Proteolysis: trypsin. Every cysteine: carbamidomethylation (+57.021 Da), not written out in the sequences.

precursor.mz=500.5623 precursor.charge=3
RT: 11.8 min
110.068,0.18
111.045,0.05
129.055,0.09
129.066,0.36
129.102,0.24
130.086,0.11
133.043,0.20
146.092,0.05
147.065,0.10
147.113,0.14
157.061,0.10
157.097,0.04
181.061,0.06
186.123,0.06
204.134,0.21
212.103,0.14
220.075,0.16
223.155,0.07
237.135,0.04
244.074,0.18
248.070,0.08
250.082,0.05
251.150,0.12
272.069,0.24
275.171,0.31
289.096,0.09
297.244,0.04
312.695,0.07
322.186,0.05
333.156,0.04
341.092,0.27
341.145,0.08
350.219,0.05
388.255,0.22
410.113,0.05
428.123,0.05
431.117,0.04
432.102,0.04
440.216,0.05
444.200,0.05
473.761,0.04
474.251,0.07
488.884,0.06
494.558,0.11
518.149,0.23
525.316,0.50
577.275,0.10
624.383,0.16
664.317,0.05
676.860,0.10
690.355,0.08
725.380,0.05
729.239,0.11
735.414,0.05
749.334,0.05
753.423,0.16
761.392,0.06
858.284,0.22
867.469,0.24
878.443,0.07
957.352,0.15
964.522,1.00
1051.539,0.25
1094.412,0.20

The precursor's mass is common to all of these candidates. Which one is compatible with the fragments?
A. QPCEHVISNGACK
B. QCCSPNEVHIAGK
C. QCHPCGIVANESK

Option B.

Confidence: 99%
Ions assigned: y1 147.11; y2 204.13; y3 275.17; y4 388.26; y5 525.32; y6 624.38; y6^2 312.70; y7 753.42; y8 867.47; y9 964.52; b2 289.10; y1-18 129.10; y1-17 130.09; y2-18 186.12; y7-18 735.41; y9-18^2 473.76; y9-17^2 474.25; b2-17 272.07; b3-18 431.12; b3-17 432.10; b4-18 518.15; b6-18 729.24; b7-18 858.28; b8-18 957.35; b9-18 1094.41; precursor-18^3 494.56; internal AG 129.07; internal PN 212.10; internal CS-28 220.08; internal HI-28 223.16; internal VH 237.14; internal CS 248.07; internal HI 251.15; internal HIA 322.19; internal PNE 341.15; internal VHI 350.22; internal PNEV 440.22; internal PNEVH 577.28; internal PNEVHI 690.36; Imm-C(cam) 133.04